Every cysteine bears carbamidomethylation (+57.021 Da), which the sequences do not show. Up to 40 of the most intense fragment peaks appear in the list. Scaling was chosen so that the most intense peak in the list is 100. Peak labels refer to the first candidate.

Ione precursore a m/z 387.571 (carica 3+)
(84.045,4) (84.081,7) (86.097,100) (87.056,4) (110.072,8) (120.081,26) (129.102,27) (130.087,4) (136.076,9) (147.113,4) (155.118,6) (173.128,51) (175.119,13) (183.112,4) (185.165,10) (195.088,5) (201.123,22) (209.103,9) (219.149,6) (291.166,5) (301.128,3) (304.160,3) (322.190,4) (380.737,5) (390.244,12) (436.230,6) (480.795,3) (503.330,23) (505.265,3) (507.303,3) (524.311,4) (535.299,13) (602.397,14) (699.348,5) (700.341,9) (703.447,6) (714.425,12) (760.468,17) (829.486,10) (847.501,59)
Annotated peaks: y1 +R = 175.119; y3 +SK = 390.244; y4 +L = 503.330; y5 +V = 602.397; y6 +T = 703.447; y7 +G = 760.468; y7++ = 380.737; y8 +S = 847.501; y9++ +L = 480.795; y10++ +S = 524.311; b2 +LS = 201.123; y8-H2O = 829.486; b2-H2O = 183.112; a2 = 173.128; K-NH3 immonium = 84.081; L/I immonium = 86.097
Best candidate: LSLSGTVLSKR
Confidence: firm, 99%
Also possible: none in contention
Backbone bonds with an ion: 9 of 10
Observed mass: 1159.691 Da
Likely co-fragmented peptide: AHINVVVIGHVDSGK, 4+, precursor 386.97. Ions: y1 = 147.113; b2 = 209.103; y3 = 291.166; b4 = 436.230; y5 = 505.265; b5 = 535.299

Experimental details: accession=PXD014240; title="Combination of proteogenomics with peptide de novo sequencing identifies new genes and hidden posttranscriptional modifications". Sample origin: Sordaria macrospora. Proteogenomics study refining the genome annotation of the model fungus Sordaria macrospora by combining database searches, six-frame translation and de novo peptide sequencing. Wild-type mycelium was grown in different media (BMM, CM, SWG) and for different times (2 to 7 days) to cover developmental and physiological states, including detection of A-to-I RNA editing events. The sample: strain: R19027 (wild type); genotype: wild type; genome: PRJNA391581; material: mycelium; time: 7 days; medium: BMM liquid medium; method: trypsin digestion, pH 8. Enzyme used for proteolysis: trypsin.